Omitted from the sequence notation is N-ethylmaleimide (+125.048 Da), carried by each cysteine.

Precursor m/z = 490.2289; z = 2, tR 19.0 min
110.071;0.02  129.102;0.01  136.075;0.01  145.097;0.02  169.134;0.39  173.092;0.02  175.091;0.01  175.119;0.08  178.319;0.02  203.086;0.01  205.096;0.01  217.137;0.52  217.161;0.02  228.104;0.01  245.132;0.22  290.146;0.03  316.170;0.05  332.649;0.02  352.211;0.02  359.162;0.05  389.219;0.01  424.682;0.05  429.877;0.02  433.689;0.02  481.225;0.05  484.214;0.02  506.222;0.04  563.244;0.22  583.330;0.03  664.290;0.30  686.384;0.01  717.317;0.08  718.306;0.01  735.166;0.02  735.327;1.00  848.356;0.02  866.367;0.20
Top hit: LMATGSEDR
Estimated confidence: very strong, 99%
Mods: none; Molecular formula: C38H66N12O16S; Calculated mass: 978.4440 Da; Precursor error: -0.8 ppm; Matched intensity: 83%; Residues the ladder does not order: S6-E7
Matched peaks: 145.097 (int AT-28); 173.092 (int AT); 175.091 (int MA-28); 175.119 (y1); 203.086 (int MA); 217.137 (a2); 245.132 (b2); 290.146 (y2); 316.170 (b3); 332.649 (y6(2+)); 359.162 (y7-18(2+)); 424.682 (y8-18(2+)); 433.689 (y8(2+)); 481.225 (p-18(2+)); 506.222 (y4); 563.244 (y5); 664.290 (y6); 717.317 (y7-18); 718.306 (y7-17); 735.327 (y7); 848.356 (y8-18); 866.367 (y8)

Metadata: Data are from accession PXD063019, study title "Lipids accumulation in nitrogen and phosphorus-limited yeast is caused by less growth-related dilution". Species listed for the study: Yarrowia lipolytica and Rhodotorula toruloides. Conditions of this sample: strain: IFO0880; material: cells; method: label-free data-dependent acquisition, Orbitrap Fusion Lumos. Proteolysis was carried out with trypsin. The method of fragmentation was HCD.